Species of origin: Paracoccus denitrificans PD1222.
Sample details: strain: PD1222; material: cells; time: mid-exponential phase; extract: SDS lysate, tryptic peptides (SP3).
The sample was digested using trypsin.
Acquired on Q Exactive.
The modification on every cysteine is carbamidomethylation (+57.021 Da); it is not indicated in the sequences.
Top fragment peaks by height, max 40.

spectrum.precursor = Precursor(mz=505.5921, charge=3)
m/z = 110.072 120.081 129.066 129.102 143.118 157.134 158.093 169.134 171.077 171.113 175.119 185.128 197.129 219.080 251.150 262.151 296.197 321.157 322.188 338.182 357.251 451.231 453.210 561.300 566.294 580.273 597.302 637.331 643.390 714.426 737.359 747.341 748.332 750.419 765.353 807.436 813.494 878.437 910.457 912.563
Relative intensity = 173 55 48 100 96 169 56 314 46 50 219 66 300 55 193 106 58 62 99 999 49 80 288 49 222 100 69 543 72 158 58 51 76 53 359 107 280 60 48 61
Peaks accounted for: 175.119: y1 +R; 338.182: y2 +Y; 453.210: y3 +D; 566.294: y4 +I; 637.331: y5 +A; 750.419: y6 +L; 807.436: y7 +G; 251.150: b2 +LH; 322.188: b3 +A; 451.231: b4 +E; 580.273: b5 +E; 765.353: b7 +QG; 878.437: b8 +L; 158.093: y1-17; 321.157: y2-17; 747.341: b7-18; 748.332: b7-17; 737.359: a7; 143.118: internal GL-28; 157.134: internal LA-28; 171.113: internal GL; 185.128: internal LA; 110.072: imm H
Rank 1: LHAEEQGLAIDYR [0.99]
PTMs: none
Theoretical neutral mass: 1513.7525 Da
Precursor mass error: +1.3 ppm
Share of listed intensity explained: 69%
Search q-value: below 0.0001
Source protein: Ubiquinone biosynthesis O-methyltransferase (ubiG, A1B582)
Species: Paracoccus denitrificans